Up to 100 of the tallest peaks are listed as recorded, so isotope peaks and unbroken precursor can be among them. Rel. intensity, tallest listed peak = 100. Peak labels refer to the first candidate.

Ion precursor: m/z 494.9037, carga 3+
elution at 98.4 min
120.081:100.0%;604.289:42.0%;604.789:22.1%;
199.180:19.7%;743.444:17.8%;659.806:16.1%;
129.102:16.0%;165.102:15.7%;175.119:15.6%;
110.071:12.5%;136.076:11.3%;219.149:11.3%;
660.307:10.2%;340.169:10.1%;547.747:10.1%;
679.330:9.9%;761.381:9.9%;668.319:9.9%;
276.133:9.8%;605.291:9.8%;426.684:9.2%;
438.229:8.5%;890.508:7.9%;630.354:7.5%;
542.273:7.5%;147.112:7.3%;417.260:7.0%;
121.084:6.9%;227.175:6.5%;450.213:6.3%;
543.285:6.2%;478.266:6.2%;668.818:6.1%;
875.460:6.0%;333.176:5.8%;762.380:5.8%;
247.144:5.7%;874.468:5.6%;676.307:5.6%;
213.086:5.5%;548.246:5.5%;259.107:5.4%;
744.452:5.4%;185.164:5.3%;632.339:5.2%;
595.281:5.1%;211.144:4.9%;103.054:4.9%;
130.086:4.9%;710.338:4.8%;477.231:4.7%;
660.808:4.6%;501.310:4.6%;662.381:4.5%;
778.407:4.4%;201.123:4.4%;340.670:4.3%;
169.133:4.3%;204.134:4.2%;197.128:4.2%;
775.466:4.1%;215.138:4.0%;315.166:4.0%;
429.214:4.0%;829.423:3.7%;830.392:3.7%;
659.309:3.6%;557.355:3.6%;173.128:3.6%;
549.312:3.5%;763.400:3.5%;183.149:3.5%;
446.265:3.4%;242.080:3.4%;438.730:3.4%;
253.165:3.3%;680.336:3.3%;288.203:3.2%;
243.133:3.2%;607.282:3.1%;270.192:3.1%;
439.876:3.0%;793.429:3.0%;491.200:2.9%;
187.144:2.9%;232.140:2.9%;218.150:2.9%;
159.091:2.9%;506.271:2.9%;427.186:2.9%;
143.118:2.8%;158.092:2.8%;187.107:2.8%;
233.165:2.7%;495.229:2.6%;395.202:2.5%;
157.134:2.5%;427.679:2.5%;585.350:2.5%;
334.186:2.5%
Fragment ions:
- y1 +R, 175.119
- y2 +G, 232.140
- y4 +SM, 450.213
- y6 +PE, 676.307
- y10^2, 547.747
- y11^2 +I, 604.289
- y12^2 +Q, 668.319
- b2 +FQ, 276.133
- y1-NH3, 158.092
- y11-H2O^2, 595.281
- y12-H2O^2, 659.309
- y12-NH3^2, 659.806
- b2-NH3, 259.107
- Imm-F, 120.081
- Imm-F 13C, 121.084
- y10^2 13C, 548.246
- y11^2 13C, 604.789
- y11^2 13C2, 605.291
- y12-NH3^2 13C, 660.307
- y12-NH3^2 13C2, 660.808
- y12^2 13C, 668.818
Best match: FQILEGPPESMGR with a sodium ion in place of a proton (+21.982 Da); the site is not settled
Certainty: 90%

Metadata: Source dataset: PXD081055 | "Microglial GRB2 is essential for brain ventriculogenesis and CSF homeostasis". Sample source (organism): Mus musculus. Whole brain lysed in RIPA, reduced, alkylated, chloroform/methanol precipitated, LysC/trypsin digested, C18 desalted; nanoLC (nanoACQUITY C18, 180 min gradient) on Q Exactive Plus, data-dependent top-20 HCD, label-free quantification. Experimental condition: material: whole brain; genotype: microglia-specific Grb2 knockout (Cx3cr1-Cre Grb2 fl/fl); health: hydrocephalus. Peptides were produced with trypsin as the protease. Spectra were recorded on Q Exactive Plus using HCD fragmentation.